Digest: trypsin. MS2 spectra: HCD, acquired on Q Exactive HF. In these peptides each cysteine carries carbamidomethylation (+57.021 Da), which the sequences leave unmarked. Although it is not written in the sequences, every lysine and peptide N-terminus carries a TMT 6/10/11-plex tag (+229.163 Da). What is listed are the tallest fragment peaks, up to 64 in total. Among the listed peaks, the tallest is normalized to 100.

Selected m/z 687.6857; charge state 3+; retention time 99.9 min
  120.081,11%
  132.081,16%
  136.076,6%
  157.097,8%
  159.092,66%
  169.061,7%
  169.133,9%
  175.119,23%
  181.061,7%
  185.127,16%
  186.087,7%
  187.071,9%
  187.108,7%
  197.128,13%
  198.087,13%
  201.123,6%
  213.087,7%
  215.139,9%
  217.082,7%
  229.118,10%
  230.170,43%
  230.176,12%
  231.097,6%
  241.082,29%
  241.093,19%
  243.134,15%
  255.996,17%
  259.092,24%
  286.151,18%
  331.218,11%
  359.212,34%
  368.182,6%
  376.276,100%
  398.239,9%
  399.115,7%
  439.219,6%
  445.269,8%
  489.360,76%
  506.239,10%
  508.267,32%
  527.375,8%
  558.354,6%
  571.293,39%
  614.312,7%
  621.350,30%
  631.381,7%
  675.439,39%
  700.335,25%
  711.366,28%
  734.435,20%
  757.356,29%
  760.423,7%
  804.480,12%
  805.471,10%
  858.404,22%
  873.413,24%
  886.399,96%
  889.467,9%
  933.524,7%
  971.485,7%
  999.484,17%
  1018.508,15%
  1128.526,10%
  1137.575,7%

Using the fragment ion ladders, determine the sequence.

The precursor has m/z 687.6857 and charge 3+, which gives a neutral mass of 2060.035 Da.

y ladder as read from the C-terminus, with water plus a proton (19.018) as the base:
y1 376.276: +357.258 = K(+229.16)
y2 489.360: +113.084 = L/I
y3 675.439: +186.079 = W
y4 804.480: +129.041 = E
y5 933.524: +129.044 = E
Step from the final y ion to the whole peptide (MH+): 1127.52 = a gap of unknown composition

b-ion ladder, read starting at the N-terminus, from a single proton (1.007):
b1 359.212: +358.205 = E with the terminal +229.16
b3 571.293: +212.081 = maybe D + P; order not shown
b4 700.335: +129.042 = E
b5 757.356: +57.021 = G
b6 886.399: +129.043 = E
b7 999.484: +113.085 = L/I
b8 1128.526: +129.042 = E

Result: E<212.081>EGELEEEWLK, incomplete where a mass is shown. Any L could be I.

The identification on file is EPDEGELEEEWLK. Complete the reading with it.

212.081 = PD (calculated 212.080)
Total: 2060.036 Da calculated, 2060.035 Da from the precursor.

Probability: 99%
Ions assigned: 376.276 -> y1, 489.360 -> y2, 675.439 -> y3, 804.480 -> y4, 933.524 -> y5, 359.212 -> b1, 571.293 -> b3, 700.335 -> b4, 757.356 -> b5, 886.399 -> b6, 999.484 -> b7, 1128.526 -> b8, 331.218 -> a1, 858.404 -> a6, 971.485 -> a7, 169.061 -> internal EG-H2O, 187.071 -> internal EG, 213.087 -> internal PD, 215.139 -> internal EL-CO, 231.097 -> internal EE-CO, 241.082 -> internal EE-H2O, 243.134 -> internal EL, 259.092 -> internal EE, 159.092 -> imm W, 230.170 -> intact tag